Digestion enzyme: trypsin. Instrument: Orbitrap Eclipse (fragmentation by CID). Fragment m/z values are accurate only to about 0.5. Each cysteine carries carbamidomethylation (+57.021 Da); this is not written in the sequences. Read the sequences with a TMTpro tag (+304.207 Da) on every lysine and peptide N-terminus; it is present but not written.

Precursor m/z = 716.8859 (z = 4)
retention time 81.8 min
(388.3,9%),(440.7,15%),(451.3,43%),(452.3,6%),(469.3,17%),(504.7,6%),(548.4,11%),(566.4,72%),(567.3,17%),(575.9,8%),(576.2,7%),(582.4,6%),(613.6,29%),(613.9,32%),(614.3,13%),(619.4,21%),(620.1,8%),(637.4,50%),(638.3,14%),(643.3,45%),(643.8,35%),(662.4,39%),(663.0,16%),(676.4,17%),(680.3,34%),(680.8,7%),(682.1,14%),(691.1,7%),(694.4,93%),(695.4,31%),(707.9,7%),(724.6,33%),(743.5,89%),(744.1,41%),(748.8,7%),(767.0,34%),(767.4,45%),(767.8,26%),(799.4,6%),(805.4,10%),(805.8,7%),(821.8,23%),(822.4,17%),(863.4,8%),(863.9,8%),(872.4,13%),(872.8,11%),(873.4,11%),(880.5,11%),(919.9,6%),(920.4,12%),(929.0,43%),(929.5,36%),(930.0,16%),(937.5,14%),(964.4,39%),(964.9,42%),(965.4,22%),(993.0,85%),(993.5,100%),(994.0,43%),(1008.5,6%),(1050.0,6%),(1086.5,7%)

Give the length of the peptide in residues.
The peptide is 18 residues long.

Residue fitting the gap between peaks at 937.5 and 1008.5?
For a gap of 71.0, the match is alanine (A), with residue mass 71.0.

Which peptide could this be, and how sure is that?
DDKLNEGDFTIAGWGADK
Estimated probability: 0.99

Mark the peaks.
[(440.7, "y_5 2+"), (451.3, "y_1"), (452.3, "y_1 iso1"), (469.3, "y_6 2+"), (504.7, "y_7 2+"), (548.4, "y_2-H2O"), (566.4, "y_2"), (567.3, "y_2 iso1"), (619.4, "y_3-H2O"), (637.4, "y_3"), (638.3, "y_3 iso1"), (662.4, "b_6 2+"), (676.4, "y_4-H2O or y_10-H2O 2+"), (691.1, "b_7 2+"), (694.4, "y_4"), (695.4, "y_4 iso1"), (821.8, "b_9 2+"), (872.4, "b_10 2+"), (880.5, "y_5"), (919.9, "b_11-H2O 2+"), (929.0, "b_11 2+"), (937.5, "y_6"), (964.9, "b_12 2+"), (993.5, "b_13 2+"), (1008.5, "y_7")]

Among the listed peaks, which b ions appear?
b6, b7, b9, b10, b11, b12 and b13.

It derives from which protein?
Trypsin-like protease (KY5_1984c, A0A291Q5W9), residues 156 to 173.